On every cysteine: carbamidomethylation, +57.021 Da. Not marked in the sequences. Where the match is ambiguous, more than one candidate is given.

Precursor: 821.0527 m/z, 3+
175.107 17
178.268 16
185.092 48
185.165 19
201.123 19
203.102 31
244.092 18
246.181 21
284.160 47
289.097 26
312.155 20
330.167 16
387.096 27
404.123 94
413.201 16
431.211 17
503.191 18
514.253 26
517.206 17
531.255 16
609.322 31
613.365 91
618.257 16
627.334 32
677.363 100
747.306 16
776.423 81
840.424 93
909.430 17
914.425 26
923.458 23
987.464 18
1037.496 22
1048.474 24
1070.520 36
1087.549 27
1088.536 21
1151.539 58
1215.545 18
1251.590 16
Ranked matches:
- TTVETLCQDVVNNM[+15.9949]YGGGM[+15.9949]IVK: 90%
Share of listed intensity explained: 59%
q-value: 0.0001
Fragment annotation: 677.363 (y7), 404.123 (internal-CQD), 840.424 (y8), 613.365 (y7-CH4SO), 185.092 (b2-H2O), 284.160 (b3-H2O), 627.334 (b6-H2O), 203.102 (b2), 514.253 (b5-H2O), 923.458 (y9-CH4SO), 246.181 (y2), 312.155 (internal-TVE-H2O), 1215.545 (y11), 503.191 (internal-CQDV), 987.464 (y9), 431.211 (b4), 517.206 (internal-LCQD), 175.107 (a2), 413.201 (b4-H2O), 330.167 (internal-TVE)

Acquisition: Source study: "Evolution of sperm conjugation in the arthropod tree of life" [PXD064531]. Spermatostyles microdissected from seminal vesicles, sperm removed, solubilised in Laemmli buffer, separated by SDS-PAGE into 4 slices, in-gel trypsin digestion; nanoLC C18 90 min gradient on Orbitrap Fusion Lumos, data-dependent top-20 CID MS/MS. Conditions of this sample: organism: Cuerna striata; material: spermatostyles (pooled from several males); extract: SDS-PAGE gel slice, in-gel tryptic digest; fraction: gel slice 2. Enzyme: trypsin. The mass spectrometer used for acquisition was Orbitrap Fusion Lumos.